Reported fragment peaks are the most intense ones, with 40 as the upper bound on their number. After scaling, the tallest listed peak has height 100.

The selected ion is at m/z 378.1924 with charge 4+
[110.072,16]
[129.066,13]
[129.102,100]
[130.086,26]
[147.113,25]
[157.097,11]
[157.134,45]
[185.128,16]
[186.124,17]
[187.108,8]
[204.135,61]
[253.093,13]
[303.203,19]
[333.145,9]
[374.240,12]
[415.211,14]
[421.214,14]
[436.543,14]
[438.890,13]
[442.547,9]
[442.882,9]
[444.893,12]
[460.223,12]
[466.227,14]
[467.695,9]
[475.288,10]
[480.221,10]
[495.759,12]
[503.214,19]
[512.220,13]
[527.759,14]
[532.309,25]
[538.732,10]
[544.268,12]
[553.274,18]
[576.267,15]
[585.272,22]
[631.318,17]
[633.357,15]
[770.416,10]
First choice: LAGVDHM(+15.99)HTGTAVGK (prob. 0.99)
Molecular formula: C63H104N20O21S
Precursor error: -0.0 ppm
Matched intensity: 76%
Backbone bonds with an ion: 12 of 14
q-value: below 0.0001
Residues the ladder does not order: G3-V4, H6-M7
Peaks accounted for: 147.113 y1, 204.135 y2, 303.203 y3, 374.240 y4, 475.288 y5, 532.309 y6, 633.357 y7, 770.416 y8, 527.759 y10^2+, 585.272 y11^2+, 442.547 y13^3+, 466.227 y14^3+, 185.128 b2, 129.102 y1-H2O, 130.086 y1-NH3, 186.124 y2-H2O, 187.108 y2-NH3, 495.759 y10-CH4SO^2+, 553.274 y11-CH4SO^2+, 576.267 y11-H2O^2+, 157.134 a2, 129.066 int(AG), 157.097 int(GV), 253.093 int(DH), 110.072 imm. H, 442.882 y13^3+ M+1

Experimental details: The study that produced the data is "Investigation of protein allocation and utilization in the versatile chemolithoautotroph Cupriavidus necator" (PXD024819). Sample: Cupriavidus necator H16. The sample: strain: H16 (DSM 428); genome: GCA_000009285.2; material: whole cells; setting: chemostat steady state; medium: minimal medium, ammonium limitation (fructose carbon source); dilution rate: 0.25 per hour. Peptides were produced with trypsin as the protease. Spectra were acquired by HCD fragmentation; the instrument was Q Exactive HF.